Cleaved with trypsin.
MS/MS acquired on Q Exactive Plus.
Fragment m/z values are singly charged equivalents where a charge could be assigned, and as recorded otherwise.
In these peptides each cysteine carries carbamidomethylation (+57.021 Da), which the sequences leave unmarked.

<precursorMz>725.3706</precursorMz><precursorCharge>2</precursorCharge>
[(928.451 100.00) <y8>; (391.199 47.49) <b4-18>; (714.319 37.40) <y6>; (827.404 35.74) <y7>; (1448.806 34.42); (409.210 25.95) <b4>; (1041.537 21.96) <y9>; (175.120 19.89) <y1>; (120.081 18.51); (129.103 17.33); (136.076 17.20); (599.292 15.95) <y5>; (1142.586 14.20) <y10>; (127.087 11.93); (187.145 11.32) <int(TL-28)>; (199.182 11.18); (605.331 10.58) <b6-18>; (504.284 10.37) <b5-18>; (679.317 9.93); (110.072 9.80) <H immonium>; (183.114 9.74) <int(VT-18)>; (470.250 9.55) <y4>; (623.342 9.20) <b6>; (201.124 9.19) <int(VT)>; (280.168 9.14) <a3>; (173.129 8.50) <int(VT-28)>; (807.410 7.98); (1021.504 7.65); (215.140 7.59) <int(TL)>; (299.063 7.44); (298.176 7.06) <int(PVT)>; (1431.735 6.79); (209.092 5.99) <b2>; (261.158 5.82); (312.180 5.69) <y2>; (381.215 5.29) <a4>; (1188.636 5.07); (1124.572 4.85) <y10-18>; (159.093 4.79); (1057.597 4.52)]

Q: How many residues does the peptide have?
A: Number of residues: 13.

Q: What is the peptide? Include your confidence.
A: [Gln->pyro-Glu]-QPVTLTLDESAHR, probability 99%

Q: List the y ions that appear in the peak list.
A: y1, y2, y4, y5, y6, y7, y8, y9 and y10.

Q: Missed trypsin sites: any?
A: Zero missed sites.

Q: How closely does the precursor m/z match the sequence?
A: Theoretical m/z 725.3703; mass error +0.5 ppm.